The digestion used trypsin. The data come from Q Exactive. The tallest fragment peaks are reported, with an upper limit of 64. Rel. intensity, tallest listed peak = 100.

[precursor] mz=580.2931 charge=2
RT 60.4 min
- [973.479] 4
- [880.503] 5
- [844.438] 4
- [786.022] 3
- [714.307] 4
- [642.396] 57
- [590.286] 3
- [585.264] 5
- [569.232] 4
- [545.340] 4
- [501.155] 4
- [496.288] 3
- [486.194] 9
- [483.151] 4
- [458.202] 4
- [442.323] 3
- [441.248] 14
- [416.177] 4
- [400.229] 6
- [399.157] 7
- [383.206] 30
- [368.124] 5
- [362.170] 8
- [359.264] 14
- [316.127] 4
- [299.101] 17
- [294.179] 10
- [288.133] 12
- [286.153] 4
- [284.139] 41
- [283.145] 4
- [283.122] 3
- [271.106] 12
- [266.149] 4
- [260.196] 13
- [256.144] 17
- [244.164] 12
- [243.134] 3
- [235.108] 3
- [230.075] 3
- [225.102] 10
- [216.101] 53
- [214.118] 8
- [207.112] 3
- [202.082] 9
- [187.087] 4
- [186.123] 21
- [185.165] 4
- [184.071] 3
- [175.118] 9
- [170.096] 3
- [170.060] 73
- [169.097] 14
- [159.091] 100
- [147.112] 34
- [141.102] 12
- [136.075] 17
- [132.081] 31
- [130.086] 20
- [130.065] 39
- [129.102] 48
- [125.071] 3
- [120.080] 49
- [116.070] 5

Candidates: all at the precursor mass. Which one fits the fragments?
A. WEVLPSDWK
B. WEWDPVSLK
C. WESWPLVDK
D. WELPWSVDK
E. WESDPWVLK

E, i.e. WESDPWVLK. Matched b and y ions: 2 for A, 3 for B, 2 for C, 2 for D and 6 for E.

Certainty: 0.99
Fragment annotation: 159.09 -> imm W, 642.40 -> y5, 129.10 -> y1-H2O, 147.11 -> y1, 383.21 -> int PWV, 130.09 -> y1-NH3, 359.26 -> y3, 260.20 -> y2, 288.13 -> a2, 486.19 -> int SDPW, 545.34 -> y4, 316.13 -> b2, 496.29 -> int PWVL